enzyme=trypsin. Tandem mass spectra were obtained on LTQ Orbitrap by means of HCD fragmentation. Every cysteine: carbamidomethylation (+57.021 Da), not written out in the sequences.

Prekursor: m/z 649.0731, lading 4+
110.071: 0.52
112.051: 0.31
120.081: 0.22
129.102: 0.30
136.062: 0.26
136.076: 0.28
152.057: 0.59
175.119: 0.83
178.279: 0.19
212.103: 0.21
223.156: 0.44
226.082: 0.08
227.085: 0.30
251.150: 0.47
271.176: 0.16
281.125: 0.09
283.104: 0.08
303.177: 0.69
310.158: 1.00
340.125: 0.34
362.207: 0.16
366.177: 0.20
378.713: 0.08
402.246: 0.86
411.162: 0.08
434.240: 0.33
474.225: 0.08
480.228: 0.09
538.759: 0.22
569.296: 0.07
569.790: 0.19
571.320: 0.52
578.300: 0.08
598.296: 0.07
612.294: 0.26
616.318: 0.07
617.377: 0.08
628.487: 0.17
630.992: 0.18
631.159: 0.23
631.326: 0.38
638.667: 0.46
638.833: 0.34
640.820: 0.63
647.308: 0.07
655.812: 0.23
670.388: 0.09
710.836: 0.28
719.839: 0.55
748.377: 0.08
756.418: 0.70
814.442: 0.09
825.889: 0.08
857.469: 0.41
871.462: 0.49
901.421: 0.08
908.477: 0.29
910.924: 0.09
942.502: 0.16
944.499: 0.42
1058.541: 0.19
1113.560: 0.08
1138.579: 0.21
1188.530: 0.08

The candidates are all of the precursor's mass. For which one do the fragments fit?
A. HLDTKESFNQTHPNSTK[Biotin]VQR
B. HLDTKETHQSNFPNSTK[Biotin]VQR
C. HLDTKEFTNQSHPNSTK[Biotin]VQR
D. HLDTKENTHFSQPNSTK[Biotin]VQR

It is D, HLDTKENTHFSQPNSTK[Biotin]VQR.

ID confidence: highly likely, 90%
Fragment assignments: 175.119 y(1), 303.177 y(2), 402.246 y(3), 756.418 y(4), 378.713 y(4)^2, 857.469 y(5), 944.499 y(6), 1058.541 y(7), 578.300 y(8)^2, 251.150 b(2), 366.177 b(3), 538.759 b(9)^2, 612.294 b(10)^2, 655.812 b(11)^2, 719.839 b(12)^2, 480.228 b(12)^3, 569.296 y(8)-H2O^2, 569.790 y(8)-NH3^2, 710.836 b(12)-H2O^2, 223.156 a(2), 212.103 internal PN, 110.071 imm. H, 120.081 imm. F